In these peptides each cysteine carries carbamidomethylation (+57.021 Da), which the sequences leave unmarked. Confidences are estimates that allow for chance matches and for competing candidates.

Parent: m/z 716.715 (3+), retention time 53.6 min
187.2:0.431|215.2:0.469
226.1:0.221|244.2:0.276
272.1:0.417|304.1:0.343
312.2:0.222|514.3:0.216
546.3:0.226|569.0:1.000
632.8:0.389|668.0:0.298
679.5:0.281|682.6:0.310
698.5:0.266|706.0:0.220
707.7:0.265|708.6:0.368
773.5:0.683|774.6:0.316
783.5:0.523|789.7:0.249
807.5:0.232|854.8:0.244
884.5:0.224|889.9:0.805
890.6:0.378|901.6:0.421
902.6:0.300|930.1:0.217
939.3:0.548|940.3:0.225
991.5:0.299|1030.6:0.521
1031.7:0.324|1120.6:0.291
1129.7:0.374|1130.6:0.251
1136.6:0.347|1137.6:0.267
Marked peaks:
mz,ion
304.1,y2
783.5,y7
682.6,y12++
789.7,y14++
889.9,y16++
939.3,y17++
272.1,b3
930.1,y17-H2O++
773.5,b15-H2O++
244.2,a3
Plausible peptides: {"DGVVAETLTVDHKPTIPAER": "90%"}
Modified residues: none | Chemical formula: C93H154N26O32 | Calculated mass: 2147.1222 Da | Bond coverage: 6 of 19 | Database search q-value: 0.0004 | Protein: PP2C, putative (TGME49_281580, S8GP58) | Residues: 523-542 | Precursor neutral mass: 2147.123 Da | Stretches of unproven order: D1-V3, A5-E6, T7-L8, T9-K13, P14-A18, E19-R20

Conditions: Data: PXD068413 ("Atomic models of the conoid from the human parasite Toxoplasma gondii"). Organism of origin: Toxoplasma gondii. Isolated conoid preparation run on 12% Bis-Tris SDS-PAGE, lanes cut into three sections and pooled, in-gel trypsin digestion; 2 h gradient on C18 CSH nanocolumn, Orbitrap Eclipse OT-IT-HCD. Enzymatic digestion was performed using trypsin. Measured on Orbitrap Eclipse. MS2 resolution: low (0.5 m/z tolerance).